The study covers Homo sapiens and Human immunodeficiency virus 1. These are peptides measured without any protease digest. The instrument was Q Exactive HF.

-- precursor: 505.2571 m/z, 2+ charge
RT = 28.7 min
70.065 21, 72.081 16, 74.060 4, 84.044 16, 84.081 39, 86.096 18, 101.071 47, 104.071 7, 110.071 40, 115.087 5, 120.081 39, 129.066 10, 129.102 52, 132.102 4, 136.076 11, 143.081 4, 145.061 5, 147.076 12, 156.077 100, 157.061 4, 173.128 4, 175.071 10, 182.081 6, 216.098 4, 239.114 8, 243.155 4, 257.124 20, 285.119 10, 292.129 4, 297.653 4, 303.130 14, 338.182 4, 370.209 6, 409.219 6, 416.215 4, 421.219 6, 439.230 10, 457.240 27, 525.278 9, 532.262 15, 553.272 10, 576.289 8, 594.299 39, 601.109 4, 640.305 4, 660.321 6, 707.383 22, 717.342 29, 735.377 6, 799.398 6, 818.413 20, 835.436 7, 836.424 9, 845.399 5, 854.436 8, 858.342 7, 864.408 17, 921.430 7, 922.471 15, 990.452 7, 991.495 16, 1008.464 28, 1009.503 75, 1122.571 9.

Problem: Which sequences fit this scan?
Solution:
* SSQLHSLTH (0.99)

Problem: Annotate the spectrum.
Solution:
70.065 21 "unknown", 72.081 16 "unknown", 74.060 4 "imm(T)", 84.044 16 "imm(Q-17)", 84.081 39 "unknown", 86.096 18 "imm(L/I)", 101.071 47 "imm(Q)", 104.071 7 "unknown", 110.071 40 "imm(H)", 115.087 5 "unknown", 120.081 39 "unknown", 129.066 10 "unknown", 129.102 52 "unknown", 132.102 4 "unknown", 136.076 11 "unknown", 143.081 4 "unknown", 145.061 5 "unknown", 147.076 12 "a2", 156.077 100 "y1", 157.061 4 "b2-18", 173.128 4 "unknown", 175.071 10 "b2", 182.081 6 "unknown", 216.098 4 "int SQ", 239.114 8 "y2-18", 243.155 4 "unknown", 257.124 20 "y2", 285.119 10 "b3-18", 292.129 4 "unknown", 297.653 4 "y5(2+)", 303.130 14 "b3", 338.182 4 "int LHS", 370.209 6 "y3", 409.219 6 "y7-18(2+)", 416.215 4 "b4", 421.219 6 "unknown", 439.230 10 "y4-18", 457.240 27 "y4", 525.278 9 "a5", 532.262 15 "unknown", 553.272 10 "b5", 576.289 8 "y5-18", 594.299 39 "y5", 601.109 4 "unknown", 640.305 4 "b6", 660.321 6 "unknown", 707.383 22 "y6", 717.342 29 "unknown", 735.377 6 "b7-18", 799.398 6 "unknown", 818.413 20 "y7-17", 835.436 7 "y7", 836.424 9 "b8-18", 845.399 5 "unknown", 854.436 8 "b8", 858.342 7 "unknown", 864.408 17 "unknown", 921.430 7 "unknown", 922.471 15 "y8", 990.452 7 "unknown", 991.495 16 "unknown", 1008.464 28 "unknown", 1009.503 75 "prec", 1122.571 9 "unknown".

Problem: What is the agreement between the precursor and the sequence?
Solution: theoretical_mz=505.2567; error=+0.8 ppm.

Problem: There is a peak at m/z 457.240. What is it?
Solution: m/z 457.240: y4, the last 4 residues (SLTH), charge 1+.